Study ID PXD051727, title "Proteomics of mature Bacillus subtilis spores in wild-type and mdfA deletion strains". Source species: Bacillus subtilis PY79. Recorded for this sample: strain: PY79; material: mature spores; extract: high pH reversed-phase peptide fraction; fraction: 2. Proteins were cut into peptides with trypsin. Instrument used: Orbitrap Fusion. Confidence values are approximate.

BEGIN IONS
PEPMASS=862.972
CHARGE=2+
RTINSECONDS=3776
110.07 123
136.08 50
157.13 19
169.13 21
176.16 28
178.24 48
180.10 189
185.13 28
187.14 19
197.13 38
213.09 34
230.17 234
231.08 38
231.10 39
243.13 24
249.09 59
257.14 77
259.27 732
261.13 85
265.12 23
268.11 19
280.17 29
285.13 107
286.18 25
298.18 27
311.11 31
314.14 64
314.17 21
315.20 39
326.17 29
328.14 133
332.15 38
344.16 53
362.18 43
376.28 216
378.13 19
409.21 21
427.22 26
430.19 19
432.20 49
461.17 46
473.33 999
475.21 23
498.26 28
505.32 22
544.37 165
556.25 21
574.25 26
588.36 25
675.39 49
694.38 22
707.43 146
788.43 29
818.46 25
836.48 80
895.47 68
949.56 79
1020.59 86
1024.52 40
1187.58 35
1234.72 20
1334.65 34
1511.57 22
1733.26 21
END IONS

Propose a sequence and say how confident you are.
LM(+15.99)TETLALEYAPK(+229.16) (0.99)

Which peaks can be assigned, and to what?
136.08 -> imm. Y, 157.13 -> internal LA-CO, 185.13 -> internal LA, 197.13 -> b2-CH4SO, 213.09 -> internal TE-H2O, 230.17 -> tag ion, 231.08 -> internal M(+15.99)T-H2O, 231.10 -> internal TE, 243.13 -> internal LE, 249.09 -> internal M(+15.99)T, 261.13 -> b2, 286.18 -> internal TLA, 298.18 -> b3-CH4SO, 314.14 -> internal TET-H2O, 314.17 -> internal ALE, 332.15 -> internal TET, 344.16 -> b3-H2O, 362.18 -> b3, 376.28 -> y1, 378.13 -> internal M(+15.99)TE, 427.22 -> b4-CH4SO, 473.33 -> y2, 544.37 -> y3, 574.25 -> b5-H2O, 707.43 -> y4, 818.46 -> y5-H2O, 836.48 -> y5, 949.56 -> y6, 1020.59 -> y7, 1234.72 -> y9

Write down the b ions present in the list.
b2 and b3.